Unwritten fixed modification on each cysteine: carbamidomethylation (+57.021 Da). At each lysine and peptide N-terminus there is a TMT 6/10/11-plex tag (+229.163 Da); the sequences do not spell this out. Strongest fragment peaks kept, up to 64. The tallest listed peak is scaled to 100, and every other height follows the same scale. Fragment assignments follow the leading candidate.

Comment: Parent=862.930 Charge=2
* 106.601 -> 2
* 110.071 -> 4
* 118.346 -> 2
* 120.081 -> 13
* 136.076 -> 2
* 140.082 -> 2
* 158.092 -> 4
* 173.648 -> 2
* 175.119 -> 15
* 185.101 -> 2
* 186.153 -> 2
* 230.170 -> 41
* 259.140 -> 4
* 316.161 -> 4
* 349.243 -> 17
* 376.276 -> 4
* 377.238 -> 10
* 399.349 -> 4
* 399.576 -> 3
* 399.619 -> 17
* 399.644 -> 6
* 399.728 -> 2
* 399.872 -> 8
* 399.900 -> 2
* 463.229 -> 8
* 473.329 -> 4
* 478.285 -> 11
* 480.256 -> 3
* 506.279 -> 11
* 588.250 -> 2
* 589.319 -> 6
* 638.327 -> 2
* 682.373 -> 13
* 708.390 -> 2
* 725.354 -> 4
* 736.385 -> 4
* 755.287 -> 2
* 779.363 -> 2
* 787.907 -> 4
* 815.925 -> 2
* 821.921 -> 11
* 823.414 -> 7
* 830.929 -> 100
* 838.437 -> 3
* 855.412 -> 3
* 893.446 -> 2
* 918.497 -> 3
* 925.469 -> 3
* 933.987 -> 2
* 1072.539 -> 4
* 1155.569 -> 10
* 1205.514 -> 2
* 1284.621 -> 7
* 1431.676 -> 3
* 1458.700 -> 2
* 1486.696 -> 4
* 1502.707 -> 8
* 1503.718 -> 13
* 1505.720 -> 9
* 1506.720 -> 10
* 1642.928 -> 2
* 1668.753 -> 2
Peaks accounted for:
175.119  y1
480.256  y4
638.327  y6
725.354  y7
838.437  y8
925.469  y9
1072.539  y10
377.238  b1
506.279  b2
158.092  y1-17
259.140  y2-17
316.161  y3-17
463.229  y4-17
1155.569  y11-64
1284.621  y12-64
589.319  b3-64
736.385  b4-64
823.414  b5-64
1431.676  b11-18
349.243  a1
478.285  a2
830.929  prec-64^2
120.081  immonium F
230.170  whole tag
Proposed peptide: FEM(ox)FSLSGTFGTR
Assignment confidence: 99%
Also possible: none
Theoretical neutral mass: 1723.8442 Da; Share of listed intensity explained: 64%; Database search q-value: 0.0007; Organism: Rattus norvegicus; Measured neutral mass: 1723.845 Da; Stretches of unproven order: G8-T9, F10-T12

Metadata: Taxonomy: Rattus norvegicus. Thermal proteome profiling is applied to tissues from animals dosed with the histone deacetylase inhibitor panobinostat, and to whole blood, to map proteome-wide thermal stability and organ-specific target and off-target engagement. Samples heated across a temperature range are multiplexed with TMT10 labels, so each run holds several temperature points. Proteins were proteolysed with trypsin. Measured on Q Exactive (HCD).